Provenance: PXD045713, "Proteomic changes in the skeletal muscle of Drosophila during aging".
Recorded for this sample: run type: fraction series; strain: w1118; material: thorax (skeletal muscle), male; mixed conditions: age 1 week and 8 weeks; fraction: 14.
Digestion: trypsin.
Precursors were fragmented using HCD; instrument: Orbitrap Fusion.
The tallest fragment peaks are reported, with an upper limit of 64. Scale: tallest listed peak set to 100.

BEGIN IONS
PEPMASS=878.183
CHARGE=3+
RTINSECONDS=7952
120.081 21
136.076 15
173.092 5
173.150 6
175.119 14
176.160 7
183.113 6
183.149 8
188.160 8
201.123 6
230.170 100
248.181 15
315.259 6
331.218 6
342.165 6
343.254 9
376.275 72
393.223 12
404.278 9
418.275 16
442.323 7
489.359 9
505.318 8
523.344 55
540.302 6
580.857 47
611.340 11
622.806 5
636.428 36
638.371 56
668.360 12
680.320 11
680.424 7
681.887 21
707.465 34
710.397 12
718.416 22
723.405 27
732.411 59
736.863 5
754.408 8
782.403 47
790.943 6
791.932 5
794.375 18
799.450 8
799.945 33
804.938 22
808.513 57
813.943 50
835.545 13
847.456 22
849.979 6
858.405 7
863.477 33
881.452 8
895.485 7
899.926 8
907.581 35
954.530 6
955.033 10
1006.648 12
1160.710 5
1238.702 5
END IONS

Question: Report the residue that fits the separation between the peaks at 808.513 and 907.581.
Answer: Subtraction gives 99.068, which matches the residue mass of valine (V) (99.068).

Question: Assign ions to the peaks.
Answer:
  376.275 y1+
  523.344 y2+
  636.428 y3+
  707.465 y4+
  808.513 y5+
  907.581 y6+
  1006.648 y7+
  331.218 b1+
  835.545 b3+
  418.275 b3++
  1160.710 b6+
  580.857 b6++
  638.371 b7++
  681.887 b8++
  732.411 b9++
  813.943 b10++
  863.477 b11++
  723.405 b9-H2O++
  804.938 b10-H2O++
  954.530 b13-H2O++
  173.092 internal-TA
  183.113 internal-VT-H2O
  201.123 internal-VT
  120.081 imm F
  136.076 imm Y
  230.170 tag ion
  955.033 b13-H2O++ M+1

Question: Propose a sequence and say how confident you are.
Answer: [TMT6plex]-TFK[TMT6plex]PLDDSTYVVTALFK[TMT6plex]
Confidence in the match: 0.99

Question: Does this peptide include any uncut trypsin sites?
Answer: No, none.

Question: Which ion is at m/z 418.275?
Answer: The ion at m/z 418.275 is b3++, corresponding to the first 3 residues (TFK), charge 2+.

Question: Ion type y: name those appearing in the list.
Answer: y1, y2, y3, y4, y5, y6 and y7.

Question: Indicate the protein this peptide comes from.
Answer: Apolipophorins (apolpp, Q9V496), residues 1836 to 1852.